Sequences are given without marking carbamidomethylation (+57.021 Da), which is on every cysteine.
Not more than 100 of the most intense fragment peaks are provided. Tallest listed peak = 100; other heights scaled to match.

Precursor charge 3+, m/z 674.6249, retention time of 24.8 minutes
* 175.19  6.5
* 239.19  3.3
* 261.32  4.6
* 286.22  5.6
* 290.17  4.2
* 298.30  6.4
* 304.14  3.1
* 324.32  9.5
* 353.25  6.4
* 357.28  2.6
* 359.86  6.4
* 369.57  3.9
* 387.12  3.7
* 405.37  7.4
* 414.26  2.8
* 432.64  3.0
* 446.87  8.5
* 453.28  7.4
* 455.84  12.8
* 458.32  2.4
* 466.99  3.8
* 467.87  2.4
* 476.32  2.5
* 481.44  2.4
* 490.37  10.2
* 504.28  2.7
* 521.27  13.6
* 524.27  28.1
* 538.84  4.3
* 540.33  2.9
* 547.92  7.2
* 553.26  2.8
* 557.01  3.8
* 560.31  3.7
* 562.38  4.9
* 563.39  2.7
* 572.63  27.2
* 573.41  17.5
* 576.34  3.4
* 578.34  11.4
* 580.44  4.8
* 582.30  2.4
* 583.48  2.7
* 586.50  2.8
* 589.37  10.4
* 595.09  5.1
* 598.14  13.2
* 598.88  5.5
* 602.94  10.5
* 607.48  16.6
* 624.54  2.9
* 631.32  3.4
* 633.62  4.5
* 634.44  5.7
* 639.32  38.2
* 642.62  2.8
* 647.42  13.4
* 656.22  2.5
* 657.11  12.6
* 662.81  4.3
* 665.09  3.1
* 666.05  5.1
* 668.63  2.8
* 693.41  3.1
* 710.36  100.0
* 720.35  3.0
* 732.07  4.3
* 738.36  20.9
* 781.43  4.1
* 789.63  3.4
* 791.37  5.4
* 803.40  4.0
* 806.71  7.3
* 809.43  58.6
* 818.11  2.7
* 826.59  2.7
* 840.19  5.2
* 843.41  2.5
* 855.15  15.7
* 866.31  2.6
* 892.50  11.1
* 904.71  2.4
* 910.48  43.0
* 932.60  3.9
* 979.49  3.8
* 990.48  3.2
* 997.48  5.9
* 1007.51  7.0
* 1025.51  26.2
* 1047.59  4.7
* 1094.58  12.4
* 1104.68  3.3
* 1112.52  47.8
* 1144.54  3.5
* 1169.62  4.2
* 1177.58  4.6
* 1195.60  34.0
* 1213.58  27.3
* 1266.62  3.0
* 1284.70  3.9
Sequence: HTNPAGCATSDTVADAYDR
Probability correct: 0.99
Alternative assignments: n/a
Modified residues: only the fixed ones
Chemical formula: C81H124N26O33S
Error: -0.8 ppm
Share of listed intensity explained: 60%
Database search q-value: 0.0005
Precursor neutral mass: 2020.853 Da
Stretches of unproven order: H1-T2, P4-A5, A8-S10, D11-V13
Assignments:
y1	175.19
b2	239.19
y2	290.17
b3	353.25
b9-H2O(2+)	446.87
y3	453.28
b9(2+) or y8(2+)	455.84
b10-H2O(2+)	490.37
b5	521.27
y4	524.27
b6-H2O	560.31
b6	578.34
y11(2+) or b12(2+)	607.48
y5	639.32
b13(2+)	657.11
y6	710.36
b7-H2O	720.35
b7	738.36
y7 or b8	809.43
y17(2+) or y8-H2O	892.50
y8 or b9	910.48
b10-H2O	979.49
b10	997.48
y9	1025.51
y10 or b11	1112.52
b12-H2O or y11-H2O	1195.60
y11 or b12	1213.58
y12	1284.70

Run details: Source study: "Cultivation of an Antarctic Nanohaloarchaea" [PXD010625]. Recorded for this sample: run type: fraction series; organism: Candidatus Nanohaloarchaeum antarcticus with Halorubrum lacusprofundi (enrichment co-culture); material: cells (whole cell protein extract); extract: SDS-PAGE gel slice, in-gel trypsin digest; fraction: gel slice 175-315 kDa. Proteins were subjected to digestion with trypsin. The instrument used was Orbitrap Fusion Lumos. Low-resolution MS/MS; allow 0.5 m/z on fragment masses.